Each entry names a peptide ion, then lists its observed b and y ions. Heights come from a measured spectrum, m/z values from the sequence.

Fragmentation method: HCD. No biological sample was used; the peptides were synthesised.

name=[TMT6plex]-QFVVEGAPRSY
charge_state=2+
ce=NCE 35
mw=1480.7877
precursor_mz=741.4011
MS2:
[182.081,38] [y1],
[269.113,9] [y2],
[358.229,100] [b1],
[522.267,22] [y4],
[604.366,63] [b3],
[607.348,6] [b9^2],
[650.326,69] [y6],
[650.864,15] [b10^2],
[703.434,27] [b4],
[779.368,17] [y7],
[832.477,25] [b5],
[878.437,17] [y8],
[889.498,34] [b6],
[960.535,28] [b7],
[977.505,17] [y9],
[1124.573,23] [y10]
END

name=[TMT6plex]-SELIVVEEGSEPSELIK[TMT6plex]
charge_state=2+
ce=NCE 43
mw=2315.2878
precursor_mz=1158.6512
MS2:
[317.202,18] [b1],
[376.276,46] [y1],
[446.245,90] [b2],
[489.360,19] [y2],
[559.329,100] [b3],
[602.444,13] [y3],
[672.413,80] [b4],
[731.486,4] [y4],
[771.481,44] [b5],
[818.518,2] [y5],
[870.550,16] [b6],
[915.571,20] [y6],
[999.592,9] [b7],
[1044.614,1] [y7],
[1128.635,3] [b8],
[1185.656,2] [b9],
[1188.667,3] [y9],
[1272.688,1] [b10],
[1317.710,2] [y10],
[1401.731,2] [b11],
[1446.753,2] [y11]
END

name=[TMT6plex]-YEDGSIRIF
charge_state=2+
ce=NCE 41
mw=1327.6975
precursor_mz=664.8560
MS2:
[166.086,7] [y1],
[279.170,6] [y2],
[393.234,17] [b1],
[435.271,8] [y3],
[522.276,21] [b2],
[525.775,24] [b7^2],
[548.355,4] [y4],
[582.317,3] [b8^2],
[635.388,2] [y5],
[637.303,58] [b3],
[692.409,100] [y6],
[694.325,30] [b4],
[781.357,79] [b5],
[807.436,13] [y7],
[894.441,23] [b6],
[936.479,12] [y8]
END

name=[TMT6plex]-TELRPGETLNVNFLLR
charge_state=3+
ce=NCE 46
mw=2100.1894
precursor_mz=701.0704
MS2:
[175.119,89] [y1],
[288.203,12] [y2],
[331.218,21] [b1],
[365.226,10] [b4^2],
[401.287,8] [y3],
[460.260,66] [b2],
[506.785,11] [b7^2],
[548.355,9] [y4],
[557.309,23] [b8^2],
[573.345,23] [b3],
[613.851,20] [b9^2],
[662.398,18] [y5],
[670.872,100] [b10^2],
[720.406,19] [b11^2],
[729.446,4] [b4],
[761.467,11] [y6],
[777.428,36] [b12^2],
[821.475,5] [y14^2],
[850.962,2] [b13^2],
[875.510,19] [y7],
[964.046,1] [b15^2],
[988.594,10] [y8],
[1012.562,2] [b7],
[1089.641,10] [y9],
[1113.610,2] [b8],
[1218.684,3] [y10],
[1226.694,2] [b9],
[1275.706,6] [y11],
[1340.737,6] [b10],
[1372.758,22] [y12],
[1439.806,1] [b11],
[1553.849,1] [b12]
END

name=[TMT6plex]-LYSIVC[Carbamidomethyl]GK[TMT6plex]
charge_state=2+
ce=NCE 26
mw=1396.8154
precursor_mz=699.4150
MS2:
[343.254,91] [b1],
[376.276,15] [y1],
[433.297,32] [y2],
[506.318,51] [b2],
[593.328,94] [y3],
[692.396,84] [y4],
[706.434,52] [b4],
[805.502,68] [b5],
[892.512,69] [y6],
[965.533,14] [b6],
[1022.554,5] [b7],
[1055.576,100] [y7]
END

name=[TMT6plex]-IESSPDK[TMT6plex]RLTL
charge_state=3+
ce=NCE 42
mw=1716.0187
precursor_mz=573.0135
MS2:
[132.102,5] [y1],
[233.150,12] [y2],
[343.254,25] [b1],
[430.300,100] [y5^2],
[472.297,24] [b2],
[502.335,3] [y4],
[536.340,4] [y7^2],
[559.329,17] [b3],
[579.856,2] [y8^2],
[608.353,7] [b7^2],
[623.372,7] [y9^2],
[646.361,18] [b4],
[687.893,11] [y10^2],
[858.441,25] [b6],
[859.593,2] [y5],
[1071.672,1] [y7]
END

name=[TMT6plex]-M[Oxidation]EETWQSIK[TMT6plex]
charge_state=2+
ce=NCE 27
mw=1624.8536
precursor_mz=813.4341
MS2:
[376.276,100] [y1],
[377.206,23] [b1],
[489.360,26] [y2],
[506.248,17] [b2],
[576.392,47] [y3],
[635.291,23] [b3],
[704.450,25] [y4],
[736.339,21] [b4],
[890.530,20] [y5],
[922.418,10] [b5],
[991.577,24] [y6],
[1050.476,13] [b6],
[1120.620,14] [y7],
[1137.508,9] [b7],
[1249.663,12] [y8]
END

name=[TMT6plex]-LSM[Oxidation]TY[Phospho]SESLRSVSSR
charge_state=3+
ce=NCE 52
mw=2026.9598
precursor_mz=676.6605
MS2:
[175.119,100] [y1],
[262.151,21] [y2],
[343.254,59] [b1],
[346.196,9] [y6^2],
[349.183,29] [y3],
[402.738,14] [y7^2],
[430.286,50] [b2],
[446.254,24] [y8^2],
[448.251,22] [y4],
[510.775,8] [y9^2],
[535.283,64] [y5],
[554.291,9] [y10^2],
[577.322,6] [b3],
[675.806,8] [y11^2],
[678.369,5] [b4]
END

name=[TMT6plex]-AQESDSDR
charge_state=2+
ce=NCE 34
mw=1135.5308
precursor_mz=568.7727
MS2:
[175.119,100] [y1],
[301.207,18] [b1],
[377.178,73] [y3],
[429.266,12] [b2],
[558.308,19] [b3],
[579.237,17] [y5],
[645.341,13] [b4],
[708.279,5] [y6],
[760.367,78] [b5],
[836.338,8] [y7],
[847.399,8] [b6],
[962.426,53] [b7]
END

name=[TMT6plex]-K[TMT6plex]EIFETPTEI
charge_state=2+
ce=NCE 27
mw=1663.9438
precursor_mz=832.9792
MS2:
[261.145,3] [y2],
[362.192,2] [y3],
[459.245,51] [y4],
[553.337,22] [b5^2],
[560.293,11] [y5],
[587.428,2] [b1],
[603.860,56] [b6^2],
[652.387,3] [b7^2],
[702.911,30] [b8^2],
[716.471,3] [b2],
[767.432,100] [b9^2],
[829.555,5] [b3],
[836.404,1] [y7],
[976.623,3] [b4],
[1105.666,11] [b5],
[1206.714,28] [b6],
[1404.814,1] [b8]
END

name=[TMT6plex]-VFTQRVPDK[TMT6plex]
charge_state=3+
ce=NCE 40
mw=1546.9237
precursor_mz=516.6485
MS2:
[294.681,16] [y3^2],
[329.239,31] [b1],
[376.276,77] [y1],
[422.266,3] [y5^2],
[431.261,41] [b5^2],
[476.307,32] [b2],
[480.795,5] [b6^2],
[486.295,3] [y6^2],
[491.303,22] [y2],
[529.321,2] [b7^2],
[536.819,4] [y7^2],
[577.355,26] [b3],
[586.835,28] [b8^2],
[588.355,100] [y3],
[610.353,19] [y8^2],
[687.424,28] [y4],
[705.413,14] [b4],
[861.514,1] [b5],
[960.583,1] [b6],
[1072.631,1] [y7],
[1172.662,1] [b8],
[1219.700,5] [y8]
END

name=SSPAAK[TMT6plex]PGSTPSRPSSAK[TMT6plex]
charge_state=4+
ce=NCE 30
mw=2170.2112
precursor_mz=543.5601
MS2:
[175.071,3] [b2],
[343.161,1] [b4],
[386.232,3] [b6^2],
[467.595,9] [y12^3],
[529.811,6] [y8^2],
[580.335,2] [y9^2],
[586.681,9] [y13^3],
[610.360,9] [y14^3],
[623.851,4] [y10^2],
[634.039,4] [y15^3],
[652.362,8] [y11^2],
[666.390,13] [y16^3],
[700.888,100] [y12^2],
[718.430,2] [y5],
[771.456,5] [b6]
END

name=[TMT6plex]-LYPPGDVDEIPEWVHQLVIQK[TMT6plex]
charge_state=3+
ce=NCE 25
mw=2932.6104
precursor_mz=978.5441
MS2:
[343.254,20] [b1],
[376.276,28] [y1],
[504.334,31] [y2],
[506.318,69] [b2],
[547.848,49] [y7^2],
[597.382,10] [y8^2],
[603.370,4] [b3],
[617.418,41] [y3],
[690.422,18] [y9^2],
[716.487,38] [y4],
[757.445,2] [b5],
[803.469,100] [y11^2],
[829.571,40] [y5],
[860.011,16] [y12^2],
[872.472,21] [b6],
[924.533,15] [y13^2],
[957.629,33] [y6],
[971.540,8] [b7],
[982.046,3] [y14^2],
[989.001,36] [b15^2],
[1031.580,15] [y15^2],
[1053.031,52] [b16^2],
[1086.567,13] [b8],
[1094.688,37] [y7],
[1109.573,40] [b17^2],
[1159.107,42] [b18^2],
[1166.131,6] [y18^2],
[1193.757,10] [y8],
[1214.657,69] [y19^2],
[1215.649,85] [b19^2],
[1279.678,15] [b20^2],
[1296.189,19] [y20^2],
[1328.694,67] [b10],
[1379.836,3] [y9],
[1508.879,3] [y10],
[1554.789,9] [b12],
[1605.931,20] [y11],
[1740.868,3] [b13]
END